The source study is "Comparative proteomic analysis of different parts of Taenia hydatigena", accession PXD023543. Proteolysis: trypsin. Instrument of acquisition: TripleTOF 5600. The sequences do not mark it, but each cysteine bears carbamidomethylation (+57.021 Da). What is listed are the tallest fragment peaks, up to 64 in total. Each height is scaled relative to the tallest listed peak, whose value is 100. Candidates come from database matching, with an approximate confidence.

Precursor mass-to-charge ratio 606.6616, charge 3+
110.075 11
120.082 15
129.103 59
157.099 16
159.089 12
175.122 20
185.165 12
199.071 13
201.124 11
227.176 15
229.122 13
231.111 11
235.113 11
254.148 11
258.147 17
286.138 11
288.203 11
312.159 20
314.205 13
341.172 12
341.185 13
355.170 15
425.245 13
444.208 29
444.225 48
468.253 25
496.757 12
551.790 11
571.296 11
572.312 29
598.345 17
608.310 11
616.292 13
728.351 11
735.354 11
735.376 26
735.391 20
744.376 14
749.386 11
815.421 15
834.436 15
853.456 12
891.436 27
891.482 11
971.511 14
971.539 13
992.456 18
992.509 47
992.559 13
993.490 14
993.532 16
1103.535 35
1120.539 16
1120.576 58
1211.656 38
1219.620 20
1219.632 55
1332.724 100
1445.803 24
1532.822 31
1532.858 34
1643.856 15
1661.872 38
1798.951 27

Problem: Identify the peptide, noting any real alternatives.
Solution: GVESILVQTGVYKPGDR 99%

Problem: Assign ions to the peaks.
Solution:
129.10 → a2
157.10 → b2
175.12 → y1
201.12 → int SI
227.18 → int IL
258.15 → a3
286.14 → b3
314.21 → int SIL
444.23 → y4
468.25 → b5-18
496.76 → y9^2+
551.79 → y10-18^2+
572.31 → y5
735.38 → y6
834.44 → y7
891.48 → y8
992.51 → y9
1103.54 → y10-17
1120.58 → y10
1219.63 → y11
1332.72 → y12
1445.80 → y13
1532.86 → y14
1643.86 → b16
1661.87 → y15

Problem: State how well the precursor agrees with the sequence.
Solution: Error -2.9 ppm vs. calculated m/z 606.6634.

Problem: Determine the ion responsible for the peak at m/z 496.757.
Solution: That peak, m/z 496.757, is y9^2+: the last 9 residues (TGVYKPGDR), charge 2+.